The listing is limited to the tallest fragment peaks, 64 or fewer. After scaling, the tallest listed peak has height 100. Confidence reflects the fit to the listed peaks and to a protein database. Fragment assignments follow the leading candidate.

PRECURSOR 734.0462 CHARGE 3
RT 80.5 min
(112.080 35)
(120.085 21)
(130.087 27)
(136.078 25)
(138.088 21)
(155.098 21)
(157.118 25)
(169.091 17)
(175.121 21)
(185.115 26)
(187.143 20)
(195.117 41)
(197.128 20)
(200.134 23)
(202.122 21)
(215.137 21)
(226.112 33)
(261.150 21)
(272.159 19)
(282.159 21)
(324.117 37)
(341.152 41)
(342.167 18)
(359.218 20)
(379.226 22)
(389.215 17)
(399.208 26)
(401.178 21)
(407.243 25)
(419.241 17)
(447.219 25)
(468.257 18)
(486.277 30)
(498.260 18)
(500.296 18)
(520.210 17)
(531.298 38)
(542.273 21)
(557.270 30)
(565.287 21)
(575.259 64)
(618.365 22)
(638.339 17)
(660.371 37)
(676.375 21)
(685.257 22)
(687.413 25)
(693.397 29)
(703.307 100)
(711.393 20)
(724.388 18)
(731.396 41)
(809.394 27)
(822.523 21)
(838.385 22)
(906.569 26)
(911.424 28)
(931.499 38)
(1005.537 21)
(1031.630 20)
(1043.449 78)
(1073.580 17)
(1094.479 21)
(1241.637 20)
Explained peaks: 175.12 [y1], 660.37 [y6], 703.31 [b6], 1043.45 [b9]
Likeliest peptide: TSRDDQPQDLLSLAELAATR - highly likely, 90%
Modifications: none | Calculated mass: 2199.1131 Da | Error: +1.6 ppm | Share of listed intensity explained: 14% | Species: Corynebacterium glutamicum | Neutral mass: 2199.117 Da

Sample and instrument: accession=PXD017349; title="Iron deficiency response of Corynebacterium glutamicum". Sample from Corynebacterium glutamicum ATCC 13032. Sample conditions: strain: ATCC 13032; genotype: wild type; material: cells; medium: glucose minimal medium; time: late exponential phase; treatment: regular iron; dose: 36 µM iron. The proteins underwent trypsin digestion. Measured on TripleTOF 6600.